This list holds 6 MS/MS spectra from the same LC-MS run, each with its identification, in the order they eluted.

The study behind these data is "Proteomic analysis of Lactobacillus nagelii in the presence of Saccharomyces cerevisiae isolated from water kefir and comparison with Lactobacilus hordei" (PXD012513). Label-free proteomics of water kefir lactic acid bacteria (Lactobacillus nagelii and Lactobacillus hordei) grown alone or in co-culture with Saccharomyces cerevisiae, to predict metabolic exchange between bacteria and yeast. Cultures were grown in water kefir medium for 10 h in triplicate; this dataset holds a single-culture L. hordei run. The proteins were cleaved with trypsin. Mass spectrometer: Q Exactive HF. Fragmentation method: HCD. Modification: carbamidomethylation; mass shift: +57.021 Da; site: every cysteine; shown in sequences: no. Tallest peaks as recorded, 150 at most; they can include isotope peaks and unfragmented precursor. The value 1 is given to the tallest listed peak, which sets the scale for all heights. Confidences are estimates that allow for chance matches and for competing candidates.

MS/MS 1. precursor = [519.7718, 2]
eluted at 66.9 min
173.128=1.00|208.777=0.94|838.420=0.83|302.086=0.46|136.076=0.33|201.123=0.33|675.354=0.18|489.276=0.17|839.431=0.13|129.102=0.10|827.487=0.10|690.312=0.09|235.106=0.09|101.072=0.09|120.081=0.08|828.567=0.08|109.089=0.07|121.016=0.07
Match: TVYWSNLR - strong, 90%
Modified residues: none
Chemical formula: C48H71N13O13
Protein match: Peptide ABC transporter substrate-binding protein (BSQ49_06940, A0A3S6QPH9)
Labelled peaks: 489.276 = y4, 675.354 = y5, 838.420 = y6, 201.123 = b2, 173.128 = a2, 136.076 = imm(Y), 839.431 = y6 isotope

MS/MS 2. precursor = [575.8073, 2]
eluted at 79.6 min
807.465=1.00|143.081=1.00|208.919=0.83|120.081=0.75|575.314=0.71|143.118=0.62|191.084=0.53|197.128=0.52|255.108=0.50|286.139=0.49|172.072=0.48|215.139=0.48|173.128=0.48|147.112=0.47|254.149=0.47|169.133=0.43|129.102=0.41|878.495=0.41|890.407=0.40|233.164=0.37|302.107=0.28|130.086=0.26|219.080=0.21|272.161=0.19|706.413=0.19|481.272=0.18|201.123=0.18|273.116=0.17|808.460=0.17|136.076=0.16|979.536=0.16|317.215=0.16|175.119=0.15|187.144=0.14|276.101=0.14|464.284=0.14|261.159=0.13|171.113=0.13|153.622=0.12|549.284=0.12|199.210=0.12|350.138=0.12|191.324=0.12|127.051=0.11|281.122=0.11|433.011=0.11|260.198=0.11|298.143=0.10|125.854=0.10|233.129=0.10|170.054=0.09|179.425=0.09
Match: GNTATEIFGIK - very strong, 99%
Modified residues: none
Chemical formula: C51H83N13O17
Protein match: L-lactate oxidase (BSQ49_03680, A0A3S6QN66)
Labelled peaks: 147.112 = y1, 260.198 = y2, 317.215 = y3, 464.284 = y4, 706.413 = y6, 807.465 = y7, 878.495 = y8, 979.536 = y9, 172.072 = b2, 273.116 = b3, 129.102 = y1-H2O, 130.086 = y1-NH3, 481.272 = y9-H2O^2+, 255.108 = b3-H2O, 120.081 = imm(F)

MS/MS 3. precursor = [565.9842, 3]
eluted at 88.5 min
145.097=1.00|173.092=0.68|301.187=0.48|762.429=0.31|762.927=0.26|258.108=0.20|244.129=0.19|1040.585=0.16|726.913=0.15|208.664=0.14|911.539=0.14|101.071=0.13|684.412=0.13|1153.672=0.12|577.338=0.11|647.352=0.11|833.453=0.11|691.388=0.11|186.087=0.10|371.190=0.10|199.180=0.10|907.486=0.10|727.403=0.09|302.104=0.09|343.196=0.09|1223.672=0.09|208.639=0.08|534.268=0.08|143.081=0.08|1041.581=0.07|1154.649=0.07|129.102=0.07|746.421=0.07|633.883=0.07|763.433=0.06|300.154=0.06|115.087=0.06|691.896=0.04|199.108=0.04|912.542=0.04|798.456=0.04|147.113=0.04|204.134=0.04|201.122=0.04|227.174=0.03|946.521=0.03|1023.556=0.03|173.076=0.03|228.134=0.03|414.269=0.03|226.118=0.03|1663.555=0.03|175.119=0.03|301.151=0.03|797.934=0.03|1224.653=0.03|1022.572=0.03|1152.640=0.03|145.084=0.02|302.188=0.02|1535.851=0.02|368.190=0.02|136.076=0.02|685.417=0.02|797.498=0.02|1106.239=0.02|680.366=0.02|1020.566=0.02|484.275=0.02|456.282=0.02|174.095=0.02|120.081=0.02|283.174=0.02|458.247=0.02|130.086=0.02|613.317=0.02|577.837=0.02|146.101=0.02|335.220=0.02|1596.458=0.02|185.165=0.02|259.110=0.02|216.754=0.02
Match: TAAADILENINRLPGK - very strong, 99%
Modified residues: none
Chemical formula: C73H126N22O24
Protein match: Glutathione S-transferase (BSQ50_11765, A0A3S6QYZ9)
Labelled peaks: 147.113 = y1, 204.134 = y2, 301.187 = y3, 414.269 = y4, 684.412 = y6, 797.498 = y7, 911.539 = y8, 1040.585 = y9, 1153.672 = y10, 577.338 = y10^2+, 633.883 = y11^2+, 691.388 = y12^2+, 726.913 = y13^2+, 762.429 = y14^2+, 173.092 = b2, 244.129 = b3, 129.102 = y1-H2O, 130.086 = y1-NH3, 283.174 = y3-H2O, 1022.572 = y9-H2O, 1023.556 = y9-NH3, 226.118 = b3-H2O, 145.097 = a2, 115.087 = AA-CO internal, 143.081 = AA internal, 199.180 = IL-CO internal, 227.174 = IL internal, 228.134 = NI internal, 258.108 = AAD internal, 300.154 = ADI internal, 371.190 = AADI internal, 146.101 = a2 isotope, 174.095 = b2 isotope, 259.110 = AAD internal isotope, 302.188 = y3 isotope, 577.837 = y10^2+ isotope, 685.417 = y6 isotope, 691.896 = y12^2+ isotope, 762.927 = y14^2+ isotope, 763.433 = y14^2+ 2nd isotope, 912.542 = y8 isotope, 1041.581 = y9 isotope
Another precursor seems to contribute: ANLSVLMLDR [z=2] - 175.119 = y1, 186.087 = b2, 534.268 = y4, 647.352 = y5, 746.421 = y6, 833.453 = y7

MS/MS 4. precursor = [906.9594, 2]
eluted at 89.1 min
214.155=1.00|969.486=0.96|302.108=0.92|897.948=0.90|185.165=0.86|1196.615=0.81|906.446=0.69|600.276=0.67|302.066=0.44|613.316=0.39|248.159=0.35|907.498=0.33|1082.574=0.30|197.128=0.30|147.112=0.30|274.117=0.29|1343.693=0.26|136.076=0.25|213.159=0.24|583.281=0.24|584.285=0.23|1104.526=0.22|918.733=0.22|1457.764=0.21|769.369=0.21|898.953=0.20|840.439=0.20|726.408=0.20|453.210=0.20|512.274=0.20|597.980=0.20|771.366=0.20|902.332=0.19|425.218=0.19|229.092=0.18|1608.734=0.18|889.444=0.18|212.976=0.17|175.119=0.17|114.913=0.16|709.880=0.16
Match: QINNFNIENITTYTK - very strong, 99%
Modified residues: none
Chemical formula: C80H125N21O27
Protein match: Malonyl CoA-acyl carrier protein transacylase (BSQ49_03605, A0A3S6QNA8)
Labelled peaks: 147.112 = y1, 248.159 = y2, 512.274 = y4, 613.316 = y5, 726.408 = y6, 840.439 = y7, 969.486 = y8, 1082.574 = y9, 1196.615 = y10, 1343.693 = y11, 453.210 = b4-NH3, 600.276 = b5-NH3, 214.155 = a2, 897.948 = p-H2O^2+, 229.092 = NN internal, 136.076 = imm(Y)

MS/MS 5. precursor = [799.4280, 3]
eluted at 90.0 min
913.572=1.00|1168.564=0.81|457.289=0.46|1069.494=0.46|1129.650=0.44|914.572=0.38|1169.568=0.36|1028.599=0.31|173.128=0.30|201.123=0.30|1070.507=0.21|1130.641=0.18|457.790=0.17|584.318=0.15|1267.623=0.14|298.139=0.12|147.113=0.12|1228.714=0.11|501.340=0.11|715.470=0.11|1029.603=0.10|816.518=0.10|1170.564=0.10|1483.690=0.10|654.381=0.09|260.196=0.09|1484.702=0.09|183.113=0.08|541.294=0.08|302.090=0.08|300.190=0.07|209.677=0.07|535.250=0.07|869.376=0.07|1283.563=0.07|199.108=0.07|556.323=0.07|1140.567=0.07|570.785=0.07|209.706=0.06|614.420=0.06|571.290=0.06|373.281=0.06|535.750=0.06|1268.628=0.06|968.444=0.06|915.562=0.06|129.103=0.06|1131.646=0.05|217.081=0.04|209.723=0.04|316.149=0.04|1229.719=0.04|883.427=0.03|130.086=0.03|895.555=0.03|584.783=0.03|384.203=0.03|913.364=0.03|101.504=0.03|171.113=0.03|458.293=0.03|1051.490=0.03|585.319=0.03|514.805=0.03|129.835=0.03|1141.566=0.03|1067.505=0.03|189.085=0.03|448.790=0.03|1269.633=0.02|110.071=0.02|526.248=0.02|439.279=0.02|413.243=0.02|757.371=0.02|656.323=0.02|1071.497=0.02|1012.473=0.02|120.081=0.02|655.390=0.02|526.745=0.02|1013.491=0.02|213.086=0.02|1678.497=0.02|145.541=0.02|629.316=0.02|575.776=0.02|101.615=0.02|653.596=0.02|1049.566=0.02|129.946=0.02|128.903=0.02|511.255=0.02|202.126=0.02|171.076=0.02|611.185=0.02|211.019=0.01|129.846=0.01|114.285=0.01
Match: TVVFHPSDEGVVTDPTTLQIIK - very strong, 99%
Modified residues: none
Chemical formula: C108H174N26O35
Protein match: DNA-directed RNA polymerase subunit beta (rpoB, A0A3Q8CXX9)
Labelled peaks: 147.113 = y1, 260.196 = y2, 373.281 = y3, 501.340 = y4, 614.420 = y5, 715.470 = y6, 816.518 = y7, 913.572 = y8, 457.289 = y8^2+, 1028.599 = y9, 514.805 = y9^2+, 1129.650 = y10, 1228.714 = y11, 201.123 = b2, 300.190 = b3, 584.318 = b5, 883.427 = b8, 1012.473 = b9, 1069.494 = b10, 535.250 = b10^2+, 1168.564 = b11, 584.783 = b11^2+, 1267.623 = b12, 1483.690 = b14, 129.103 = y1-H2O, 130.086 = y1-NH3, 895.555 = y8-H2O, 556.323 = y10-H2O^2+, 183.113 = b2-H2O, 1051.490 = b10-H2O, 526.248 = b10-H2O^2+, 575.776 = b11-H2O^2+, 173.128 = a2, 1140.567 = a11, 171.113 = PT-CO internal, 189.085 = TD-CO internal, 199.108 = PT internal, 213.086 = DP internal, 217.081 = TD internal, 298.139 = VTD-H2O internal, 316.149 = VTD internal, 384.203 = VFH internal, 541.294 = PTTLQ internal, 654.381 = PTTLQI internal, 110.071 = imm(H), 120.081 = imm(F), 202.126 = b2 isotope, 457.790 = y8^2+ isotope, 458.293 = y8^2+ 2nd isotope, 526.745 = b10-H2O^2+ isotope, 535.750 = b10^2+ isotope, 585.319 = b5 isotope, 655.390 = PTTLQI internal isotope, 914.572 = y8 isotope, 1029.603 = y9 isotope, 1141.566 = a11 isotope, 1169.568 = b11 isotope, 1170.564 = b11 2nd isotope, 1229.719 = y11 isotope, 1268.628 = b12 isotope, 1269.633 = b12 2nd isotope, 1484.702 = b14 isotope

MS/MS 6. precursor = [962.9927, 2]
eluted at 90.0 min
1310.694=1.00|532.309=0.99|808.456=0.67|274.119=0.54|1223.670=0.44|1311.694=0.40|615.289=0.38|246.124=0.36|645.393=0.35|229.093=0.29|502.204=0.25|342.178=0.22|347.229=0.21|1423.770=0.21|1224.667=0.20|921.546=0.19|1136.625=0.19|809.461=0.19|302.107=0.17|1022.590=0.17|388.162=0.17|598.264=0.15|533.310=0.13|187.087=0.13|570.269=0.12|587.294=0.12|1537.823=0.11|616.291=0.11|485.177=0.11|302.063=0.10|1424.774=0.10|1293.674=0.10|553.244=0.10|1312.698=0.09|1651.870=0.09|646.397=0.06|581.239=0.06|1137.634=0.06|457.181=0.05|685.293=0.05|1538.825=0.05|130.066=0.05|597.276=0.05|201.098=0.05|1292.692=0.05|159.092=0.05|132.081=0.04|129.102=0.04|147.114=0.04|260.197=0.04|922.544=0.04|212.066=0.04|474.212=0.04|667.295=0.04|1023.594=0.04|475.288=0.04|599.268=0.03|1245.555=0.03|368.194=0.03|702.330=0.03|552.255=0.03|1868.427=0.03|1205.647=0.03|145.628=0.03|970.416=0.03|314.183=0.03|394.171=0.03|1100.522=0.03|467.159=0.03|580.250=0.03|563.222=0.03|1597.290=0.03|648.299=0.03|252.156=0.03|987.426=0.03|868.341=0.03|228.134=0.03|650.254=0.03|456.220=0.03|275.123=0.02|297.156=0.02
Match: SWNNLSSNTIYIGQSLK - very strong, 99%
Modified residues: none
Chemical formula: C85H133N23O28
Protein match: Peptidoglycan hydrolase (BSQ49_00575, A0A3Q8C8C3)
Labelled peaks: 147.114 = y1, 260.197 = y2, 347.229 = y3, 475.288 = y4, 532.309 = y5, 645.393 = y6, 808.456 = y7, 921.546 = y8, 1022.590 = y9, 1136.625 = y10, 1223.670 = y11, 1310.694 = y12, 1423.770 = y13, 1537.823 = y14, 1651.870 = y15, 274.119 = b2, 388.162 = b3, 502.204 = b4, 615.289 = b5, 129.102 = y1-H2O, 1205.647 = y11-H2O, 1292.692 = y12-H2O, 1293.674 = y12-NH3, 485.177 = b4-NH3, 597.276 = b5-H2O, 598.264 = b5-NH3, 685.293 = b6-NH3, 987.426 = b9-NH3, 246.124 = a2, 474.212 = a4, 587.294 = a5, 201.098 = NN-CO internal, 228.134 = NL internal, 229.093 = NN internal, 342.178 = NNL internal, 159.092 = imm(W), 275.123 = b2 isotope, 533.310 = y5 isotope, 599.268 = b5-NH3 isotope, 616.291 = b5 isotope, 646.397 = y6 isotope, 809.461 = y7 isotope, 922.544 = y8 isotope, 1023.594 = y9 isotope, 1137.634 = y10 isotope, 1224.667 = y11 isotope, 1311.694 = y12 isotope, 1312.698 = y12 2nd isotope, 1424.774 = y13 isotope, 1538.825 = y14 isotope